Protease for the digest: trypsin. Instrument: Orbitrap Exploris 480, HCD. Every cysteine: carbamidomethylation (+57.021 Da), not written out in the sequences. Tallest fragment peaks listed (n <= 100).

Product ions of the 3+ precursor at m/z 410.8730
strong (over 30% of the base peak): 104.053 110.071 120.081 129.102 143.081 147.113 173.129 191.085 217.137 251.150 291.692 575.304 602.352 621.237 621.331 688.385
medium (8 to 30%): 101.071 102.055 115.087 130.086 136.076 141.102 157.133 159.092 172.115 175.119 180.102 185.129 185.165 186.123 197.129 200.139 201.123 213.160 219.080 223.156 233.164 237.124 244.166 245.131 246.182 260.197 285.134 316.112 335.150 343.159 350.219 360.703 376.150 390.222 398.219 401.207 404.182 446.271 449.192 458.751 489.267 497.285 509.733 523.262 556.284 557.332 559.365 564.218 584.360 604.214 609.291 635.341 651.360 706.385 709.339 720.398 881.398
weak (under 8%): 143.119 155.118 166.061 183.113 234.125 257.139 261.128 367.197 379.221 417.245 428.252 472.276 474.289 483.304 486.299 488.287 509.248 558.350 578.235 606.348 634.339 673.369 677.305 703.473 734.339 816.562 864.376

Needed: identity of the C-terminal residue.
R = arginine.

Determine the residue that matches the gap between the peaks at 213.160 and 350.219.
The gap comes to 137.059. The residue that fits is histidine (H), residue mass 137.059.

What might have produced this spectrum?
VLHFIGDNCR
Conf.: secure, 99%

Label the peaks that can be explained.
175.119 → y1 +R
335.150 → y2 +C
449.192 → y3 +N
564.218 → y4 +D
621.237 → y5 +G
734.339 → y6 +I
881.398 → y7 +F
509.733 → y8²⁺ +H
213.160 → b2 +VL
350.219 → b3 +H
497.285 → b4 +F
604.214 → y5-NH3
864.376 → y7-NH3
185.165 → a2
398.219 → LHF internal
110.071 → Imm-H
120.081 → Imm-F

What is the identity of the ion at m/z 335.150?
m/z 335.150 is identified as y2, representing the last 2 residues (CR), charge 1+.

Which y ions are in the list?
y1, y2, y3, y4, y5, y6, y7 and y8.

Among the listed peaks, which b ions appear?
b2, b3 and b4.